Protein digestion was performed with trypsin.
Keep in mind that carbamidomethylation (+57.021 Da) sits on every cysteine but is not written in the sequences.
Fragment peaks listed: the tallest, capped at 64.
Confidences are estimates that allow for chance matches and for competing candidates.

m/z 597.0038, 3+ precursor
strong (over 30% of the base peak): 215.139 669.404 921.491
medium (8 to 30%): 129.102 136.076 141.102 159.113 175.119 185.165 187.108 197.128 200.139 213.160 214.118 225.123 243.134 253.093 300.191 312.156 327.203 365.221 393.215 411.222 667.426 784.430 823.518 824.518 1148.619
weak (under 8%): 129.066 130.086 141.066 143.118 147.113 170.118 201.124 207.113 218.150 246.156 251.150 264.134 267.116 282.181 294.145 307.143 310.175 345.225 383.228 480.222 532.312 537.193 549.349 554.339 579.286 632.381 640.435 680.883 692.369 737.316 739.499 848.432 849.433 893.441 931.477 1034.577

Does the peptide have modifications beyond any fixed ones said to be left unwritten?
No, nothing to report.

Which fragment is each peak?
175.12  y1 +R
246.16  y2 +A
345.23  y3 +V
669.40  y6 +PNL
784.43  y7 +D
921.49  y8 +H
1034.58  y9 +I
1148.62  y10 +N
680.88  y12(2+) +LV
243.13  b2 +EL
225.12  b2-18
312.16  b3-18
411.22  b4-18
215.14  a2
159.11  internal SV-28
185.17  internal VL-28
187.11  internal SV
201.12  internal LS
213.16  internal VL
214.12  internal VN
251.15  internal IH
253.09  internal HD
282.18  internal LSV-18
300.19  internal LSV
327.20  internal LVN
480.22  internal NIHD

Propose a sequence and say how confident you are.
ELSVLVNIHDPNLVAR 99%